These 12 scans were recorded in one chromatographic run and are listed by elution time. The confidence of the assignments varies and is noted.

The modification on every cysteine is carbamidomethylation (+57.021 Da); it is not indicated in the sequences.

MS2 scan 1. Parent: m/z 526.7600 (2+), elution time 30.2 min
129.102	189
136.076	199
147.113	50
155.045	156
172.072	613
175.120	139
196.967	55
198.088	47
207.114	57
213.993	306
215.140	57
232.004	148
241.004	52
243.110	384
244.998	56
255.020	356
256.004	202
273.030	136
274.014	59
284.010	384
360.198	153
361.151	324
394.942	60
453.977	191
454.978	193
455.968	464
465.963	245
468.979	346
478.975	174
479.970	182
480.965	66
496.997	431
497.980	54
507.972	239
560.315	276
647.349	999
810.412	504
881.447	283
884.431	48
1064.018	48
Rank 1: GNAYSSLANR 99%
Precursor error: +0.7 ppm
What each peak is:
647.349,y6
172.072,b2
810.412,y7
243.110,b3
881.447,y8
560.315,y5
136.076,immonium Y
155.045,b2-NH3
360.198,y3
175.120,y1

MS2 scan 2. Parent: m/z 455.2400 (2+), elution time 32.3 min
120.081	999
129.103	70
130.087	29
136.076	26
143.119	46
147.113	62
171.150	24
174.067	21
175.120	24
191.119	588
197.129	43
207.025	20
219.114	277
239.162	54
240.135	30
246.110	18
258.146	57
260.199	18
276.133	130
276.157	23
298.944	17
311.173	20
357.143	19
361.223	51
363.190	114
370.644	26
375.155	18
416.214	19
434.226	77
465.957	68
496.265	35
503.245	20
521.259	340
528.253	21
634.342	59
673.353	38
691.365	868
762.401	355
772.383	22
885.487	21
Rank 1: FAGISASEK 99%
Precursor error: +5.6 ppm
What each peak is:
120.081,immonium F
691.365,y7
191.119,a2
762.401,y8
521.259,y5
219.114,b2
276.133,b3
363.190,y3
434.226,y4
129.103,y1-H2O
147.113,y1
634.342,y6
258.146,y2-H2O
673.353,y7-H2O
130.087,y1-NH3
276.157,y2
503.245,y5-H2O
416.214,y4-H2O
246.110,SAS internal
375.155,SASE internal

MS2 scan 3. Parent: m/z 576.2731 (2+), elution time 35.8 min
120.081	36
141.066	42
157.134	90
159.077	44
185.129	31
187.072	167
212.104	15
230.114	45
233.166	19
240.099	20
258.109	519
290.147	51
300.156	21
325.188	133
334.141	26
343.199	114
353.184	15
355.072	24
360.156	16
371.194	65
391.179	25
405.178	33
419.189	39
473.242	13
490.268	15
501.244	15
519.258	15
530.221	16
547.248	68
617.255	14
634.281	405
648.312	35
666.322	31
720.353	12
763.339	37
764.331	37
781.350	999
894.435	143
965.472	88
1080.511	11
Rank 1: ADAIFSQERD 99%
Precursor error: +5.4 ppm
What each peak is:
781.350,y6
258.109,b3
634.281,y5
187.072,b2
894.435,y7
343.199,a4
157.134,AI-CO internal
965.472,y8
547.248,y4
371.194,b4
290.147,y2
230.114,a3
159.077,a2
419.189,y3
764.331,y6-NH3
763.339,y6-H2O
120.081,immonium F
185.129,AI internal
391.179,y6^2
300.156,DAI internal
240.099,b3-H2O
530.221,y4-NH3
501.244,b9-NH3^2
353.184,b4-H2O
617.255,y5-NH3

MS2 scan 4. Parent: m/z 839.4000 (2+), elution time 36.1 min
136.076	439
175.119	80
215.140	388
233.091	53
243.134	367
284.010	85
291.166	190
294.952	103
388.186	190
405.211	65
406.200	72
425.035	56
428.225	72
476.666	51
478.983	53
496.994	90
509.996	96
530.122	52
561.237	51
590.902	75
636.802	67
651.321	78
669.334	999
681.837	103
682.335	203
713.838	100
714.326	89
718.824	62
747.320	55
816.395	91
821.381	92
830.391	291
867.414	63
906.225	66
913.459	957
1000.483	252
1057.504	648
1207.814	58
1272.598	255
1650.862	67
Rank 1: Q(+0.98)IYSQGSPFPSGHSGK 99%
Precursor error: +3.6 ppm
What each peak is:
669.334,y7
913.459,y9
1057.504,y11
136.076,immonium Y
215.140,a2
243.134,b2
830.391,parent-H2O^2
1272.598,y13
1000.483,y10
291.166,y3
388.186,b3-H2O
816.395,y8
651.321,y7-H2O
406.200,b3
428.225,y4
636.802,y13^2

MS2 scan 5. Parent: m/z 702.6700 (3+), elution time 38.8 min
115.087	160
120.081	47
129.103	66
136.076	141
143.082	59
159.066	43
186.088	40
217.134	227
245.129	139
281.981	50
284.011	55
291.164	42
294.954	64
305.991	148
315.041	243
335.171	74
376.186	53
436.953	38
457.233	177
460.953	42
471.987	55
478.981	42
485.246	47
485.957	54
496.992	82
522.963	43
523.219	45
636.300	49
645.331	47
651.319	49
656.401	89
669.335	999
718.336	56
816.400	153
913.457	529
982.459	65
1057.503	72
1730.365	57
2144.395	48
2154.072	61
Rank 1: AAGTQQ(+0.98)IYSQGSPFPSGHSGK 45%; AAGTQ(+0.98)QIYSQGSPFPSGHSGK 40%; something unlisted 15%
What each peak is (first sequence):
669.335,y7
913.457,y9
217.134,PF-CO internal
457.233,y9^2
115.087,a2
816.400,y8
136.076,immonium Y
245.129,PF internal
335.171,y7^2
1057.503,y11
129.103,y1-H2O
982.459,y19^2
143.082,b2
718.336,y14^2
636.300,y18^3
651.319,y7-H2O
120.081,immonium F
485.246,y5
291.164,y3
186.088,QG internal

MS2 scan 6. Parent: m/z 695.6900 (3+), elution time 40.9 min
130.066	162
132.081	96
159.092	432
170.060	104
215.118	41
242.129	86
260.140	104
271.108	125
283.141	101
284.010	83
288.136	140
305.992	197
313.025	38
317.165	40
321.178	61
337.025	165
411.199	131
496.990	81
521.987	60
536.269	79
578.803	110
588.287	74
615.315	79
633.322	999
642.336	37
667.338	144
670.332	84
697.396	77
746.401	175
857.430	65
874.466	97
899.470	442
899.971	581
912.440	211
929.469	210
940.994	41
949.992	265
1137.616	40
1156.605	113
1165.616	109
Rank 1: WTGSRPPFPGQQIPSQSSK 99%
Precursor error: +2.0 ppm
What each peak is:
633.322,y6
899.971,y17^2 13C
899.470,y17^2
159.092,immonium W
949.992,y18^2
912.440,b8-NH3
929.469,b8
746.401,y7
667.338,b6-H2O
288.136,b2
411.199,PGQQ internal
1156.605,y11
578.803,y11^2
260.140,a2
283.141,PGQ internal
874.466,y8
670.332,b12^2
536.269,y5
615.315,y6-H2O
588.287,b5
321.178,y3
940.994,y18-H2O^2
317.165,y6^2

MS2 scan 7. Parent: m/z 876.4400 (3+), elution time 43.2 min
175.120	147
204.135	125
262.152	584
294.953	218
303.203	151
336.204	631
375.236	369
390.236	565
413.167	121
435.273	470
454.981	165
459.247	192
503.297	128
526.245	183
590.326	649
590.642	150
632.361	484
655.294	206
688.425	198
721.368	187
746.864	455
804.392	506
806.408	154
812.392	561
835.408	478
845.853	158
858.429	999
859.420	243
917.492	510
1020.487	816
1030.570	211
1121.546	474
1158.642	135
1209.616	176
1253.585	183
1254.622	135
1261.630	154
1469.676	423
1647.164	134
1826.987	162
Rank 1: VVHVPGVNDIQSSSSTGQNMSQISR 99%
Precursor error: +8.1 ppm
What each peak is:
1020.487,y9
590.326,y5
336.204,b3
262.152,y2
917.492,b9
804.392,b16^2
835.408,y7
1121.546,y10
435.273,b4
1469.676,y14
375.236,y3
1030.570,b10
688.425,b7
459.247,b9^2
721.368,y6
175.120,y1
1158.642,b11
503.297,y4

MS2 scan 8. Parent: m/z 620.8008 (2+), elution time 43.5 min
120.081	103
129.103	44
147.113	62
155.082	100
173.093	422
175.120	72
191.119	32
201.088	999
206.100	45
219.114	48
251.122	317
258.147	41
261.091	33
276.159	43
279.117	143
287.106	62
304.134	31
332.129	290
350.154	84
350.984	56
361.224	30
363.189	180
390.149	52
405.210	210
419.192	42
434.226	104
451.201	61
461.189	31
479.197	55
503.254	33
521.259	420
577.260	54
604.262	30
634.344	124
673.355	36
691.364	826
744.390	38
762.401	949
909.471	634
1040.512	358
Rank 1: AEMFAGISASEK 99%
Precursor error: +5.2 ppm
What each peak is:
201.088,b2
762.401,y8
691.364,y7
909.471,y9
173.093,a2
521.259,y5
1040.512,y10
251.122,MF-CO internal
332.129,b3
363.189,y3
279.117,MF internal
634.344,y6
434.226,y4
120.081,immonium F
350.154,MFA internal
147.113,y1
451.201,a4
479.197,b4
219.114,FA internal
129.103,y1-H2O
276.159,y2
258.147,y2-H2O
744.390,y8-H2O
673.355,y7-H2O
261.091,EM internal
191.119,FA-CO internal
461.189,b4-H2O
304.134,a3

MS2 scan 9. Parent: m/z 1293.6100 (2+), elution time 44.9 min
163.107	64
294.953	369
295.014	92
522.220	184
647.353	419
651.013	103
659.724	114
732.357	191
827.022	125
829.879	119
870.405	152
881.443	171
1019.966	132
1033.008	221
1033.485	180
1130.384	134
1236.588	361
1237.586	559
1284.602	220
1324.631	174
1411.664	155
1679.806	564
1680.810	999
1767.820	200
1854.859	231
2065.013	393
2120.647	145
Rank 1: PSSYSPLSSPATSSPSGN(+0.98)AYSSLANR 90%
Precursor error: +6.7 ppm
What each peak is:
1680.810,y17
1237.586,y12
647.353,y6
2065.013,y21
1236.588,y25-NH3^2
1854.859,y19
1033.008,y21^2
1284.602,parent-H2O^2
1767.820,y18
732.357,b7
522.220,b5
1324.631,y13
881.443,y8
1411.664,y14

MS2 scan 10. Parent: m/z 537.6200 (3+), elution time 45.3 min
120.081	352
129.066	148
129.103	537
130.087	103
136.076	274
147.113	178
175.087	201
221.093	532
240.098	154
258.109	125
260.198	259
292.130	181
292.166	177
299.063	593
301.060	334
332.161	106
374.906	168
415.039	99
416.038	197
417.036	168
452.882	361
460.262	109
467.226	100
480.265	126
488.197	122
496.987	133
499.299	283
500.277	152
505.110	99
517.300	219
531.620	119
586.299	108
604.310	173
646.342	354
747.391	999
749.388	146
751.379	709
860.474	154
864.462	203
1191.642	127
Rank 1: GAYKPSFLTEQELK 99%
Precursor error: +1.9 ppm
What each peak is:
747.391,y6
751.379,b7
129.103,y1-H2O
646.342,y5
120.081,immonium F
136.076,immonium Y
260.198,y2
517.300,y4
864.462,b8
292.130,b3
147.113,y1
292.166,YK internal
604.310,b6
240.098,EQ-H2O internal
860.474,y7
500.277,y4-NH3
129.066,b2
258.109,EQ internal
488.197,TEQE internal
531.620,parent-H2O^3
586.299,b6-H2O
332.161,PSF internal
130.087,y1-NH3

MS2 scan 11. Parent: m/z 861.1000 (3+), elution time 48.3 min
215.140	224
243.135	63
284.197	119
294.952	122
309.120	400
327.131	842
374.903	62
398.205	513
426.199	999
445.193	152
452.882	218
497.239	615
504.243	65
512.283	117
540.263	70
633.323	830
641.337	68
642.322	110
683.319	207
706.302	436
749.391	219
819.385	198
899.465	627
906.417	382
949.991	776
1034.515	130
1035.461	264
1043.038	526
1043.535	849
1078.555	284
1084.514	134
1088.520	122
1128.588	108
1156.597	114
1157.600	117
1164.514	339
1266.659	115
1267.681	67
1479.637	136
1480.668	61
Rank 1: (-17.03)-QSQVAWTGSRPPFPGQQIPSQSSK 90%
Precursor error: +2.4 ppm
What each peak is:
426.199,b4
1043.535,y19^2 13C
327.131,b3
633.323,y6
949.991,y18^2
899.465,y17^2
497.239,b5
1043.038,y19^2
398.205,a4
309.120,b3-H2O
1078.555,y20^2
749.391,y14^2
683.319,b6
1084.514,b10
1034.515,y19-NH3^2
1157.600,y11 13C
1156.597,y11

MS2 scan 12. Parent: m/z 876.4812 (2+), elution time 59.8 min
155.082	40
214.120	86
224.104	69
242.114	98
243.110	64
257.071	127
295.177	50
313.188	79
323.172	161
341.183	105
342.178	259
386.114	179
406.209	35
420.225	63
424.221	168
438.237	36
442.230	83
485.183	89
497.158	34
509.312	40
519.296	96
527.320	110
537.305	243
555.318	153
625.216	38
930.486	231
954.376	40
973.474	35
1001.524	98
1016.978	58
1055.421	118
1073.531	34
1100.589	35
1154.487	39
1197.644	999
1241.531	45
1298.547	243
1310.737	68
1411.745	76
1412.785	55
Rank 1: PGSVTLPVAPMAATGQVR 90%
Precursor error: +4.5 ppm
What each peak is:
1197.644,y12
537.305,b6-H2O
930.486,y9
424.221,b5-H2O
323.172,b4-H2O
555.318,b6
527.320,a6
341.183,b4
1001.524,y10
242.114,b3
214.120,a3
442.230,b5
313.188,a4
224.104,b3-H2O
1310.737,y13
155.082,b2
1100.589,y11

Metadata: Organism: Homo sapiens. The data were collected using HCD fragmentation.